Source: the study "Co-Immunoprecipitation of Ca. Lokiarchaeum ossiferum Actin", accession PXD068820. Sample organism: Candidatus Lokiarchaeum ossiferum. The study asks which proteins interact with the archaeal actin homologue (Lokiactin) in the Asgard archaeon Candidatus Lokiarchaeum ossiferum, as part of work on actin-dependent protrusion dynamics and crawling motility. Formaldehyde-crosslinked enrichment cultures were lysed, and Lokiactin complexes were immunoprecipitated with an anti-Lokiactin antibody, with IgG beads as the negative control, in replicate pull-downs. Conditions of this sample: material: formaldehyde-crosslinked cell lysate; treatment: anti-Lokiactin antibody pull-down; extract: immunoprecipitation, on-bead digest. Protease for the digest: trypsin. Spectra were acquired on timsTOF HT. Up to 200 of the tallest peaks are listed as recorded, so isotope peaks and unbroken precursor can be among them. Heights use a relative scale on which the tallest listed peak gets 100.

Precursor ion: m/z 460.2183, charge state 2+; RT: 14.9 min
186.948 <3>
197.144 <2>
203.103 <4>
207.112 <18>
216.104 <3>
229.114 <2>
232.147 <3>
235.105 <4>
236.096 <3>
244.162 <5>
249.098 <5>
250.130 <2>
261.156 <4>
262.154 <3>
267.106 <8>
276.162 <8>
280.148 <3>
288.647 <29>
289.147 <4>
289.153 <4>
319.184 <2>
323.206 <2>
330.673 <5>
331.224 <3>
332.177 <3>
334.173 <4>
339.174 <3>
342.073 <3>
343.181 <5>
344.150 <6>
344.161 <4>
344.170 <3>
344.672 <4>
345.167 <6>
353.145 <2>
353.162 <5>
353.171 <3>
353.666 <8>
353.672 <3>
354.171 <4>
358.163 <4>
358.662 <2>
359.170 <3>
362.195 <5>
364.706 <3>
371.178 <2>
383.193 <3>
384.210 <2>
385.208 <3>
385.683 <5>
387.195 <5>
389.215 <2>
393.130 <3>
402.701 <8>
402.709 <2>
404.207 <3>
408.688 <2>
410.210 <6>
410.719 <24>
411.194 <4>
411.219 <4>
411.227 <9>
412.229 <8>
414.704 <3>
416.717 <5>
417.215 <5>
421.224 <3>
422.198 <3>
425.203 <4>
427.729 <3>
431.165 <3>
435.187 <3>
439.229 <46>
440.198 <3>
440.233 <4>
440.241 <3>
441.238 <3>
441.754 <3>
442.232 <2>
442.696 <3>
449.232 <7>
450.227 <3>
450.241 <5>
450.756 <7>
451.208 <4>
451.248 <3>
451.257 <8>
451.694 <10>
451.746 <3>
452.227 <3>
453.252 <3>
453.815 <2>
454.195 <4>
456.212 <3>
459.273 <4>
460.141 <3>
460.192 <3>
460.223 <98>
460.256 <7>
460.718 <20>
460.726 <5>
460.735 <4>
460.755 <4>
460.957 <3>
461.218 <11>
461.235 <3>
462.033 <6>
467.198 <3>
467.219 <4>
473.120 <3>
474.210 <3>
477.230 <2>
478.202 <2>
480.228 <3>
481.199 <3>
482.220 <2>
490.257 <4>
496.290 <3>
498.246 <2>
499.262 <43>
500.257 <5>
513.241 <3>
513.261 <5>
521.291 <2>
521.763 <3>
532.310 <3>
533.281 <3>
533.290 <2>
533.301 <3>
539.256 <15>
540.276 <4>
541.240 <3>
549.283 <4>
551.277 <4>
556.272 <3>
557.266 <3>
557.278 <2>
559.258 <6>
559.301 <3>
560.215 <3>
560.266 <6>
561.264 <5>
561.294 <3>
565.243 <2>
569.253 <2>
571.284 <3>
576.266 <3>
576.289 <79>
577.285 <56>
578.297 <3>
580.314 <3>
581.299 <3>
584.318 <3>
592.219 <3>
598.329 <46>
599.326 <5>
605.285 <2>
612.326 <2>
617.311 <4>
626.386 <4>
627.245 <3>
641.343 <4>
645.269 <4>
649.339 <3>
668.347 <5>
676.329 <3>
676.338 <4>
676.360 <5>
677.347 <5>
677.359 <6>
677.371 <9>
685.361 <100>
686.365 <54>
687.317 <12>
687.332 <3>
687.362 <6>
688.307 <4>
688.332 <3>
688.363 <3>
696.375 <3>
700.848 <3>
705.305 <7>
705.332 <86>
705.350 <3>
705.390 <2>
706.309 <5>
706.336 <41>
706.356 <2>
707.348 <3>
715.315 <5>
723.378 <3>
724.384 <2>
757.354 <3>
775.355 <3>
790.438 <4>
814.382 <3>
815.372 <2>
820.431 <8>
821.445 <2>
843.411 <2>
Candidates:
1. DVEHYTR, 0.95
PTMs: none
Elemental formula: C39H58N12O14
Error: +2.7 ppm
Bonds covered: 5 of 6
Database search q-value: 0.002
Species: Candidatus Lokiarchaeum
Measured neutral mass: 918.422 Da
Fragment matches:
| m/z | ion |
|---|---|
| 276.162 | y2 +TR |
| 439.229 | y3 +Y |
| 576.289 | y4 +H |
| 288.647 | y4²⁺ |
| 705.332 | y5 +E |
| 353.171 | y5²⁺ |
| 402.701 | y6²⁺ +V |
| 344.150 | b3 +DVE |
| 481.199 | b4 +H |
| 421.224 | y3-H2O |
| 422.198 | y3-NH3 |
| 559.258 | y4-NH3 |
| 687.317 | y5-H2O |
| 688.307 | y5-NH3 |
| 344.161 | y5-H2O²⁺ |
| 451.208 | p-H2O²⁺ |
| 451.694 | p-NH3²⁺ |
| 289.147 | y4²⁺ 13C |
| 353.672 | y5²⁺ 13C |
| 440.233 | y3 13C |
| 441.238 | y3 13C2 |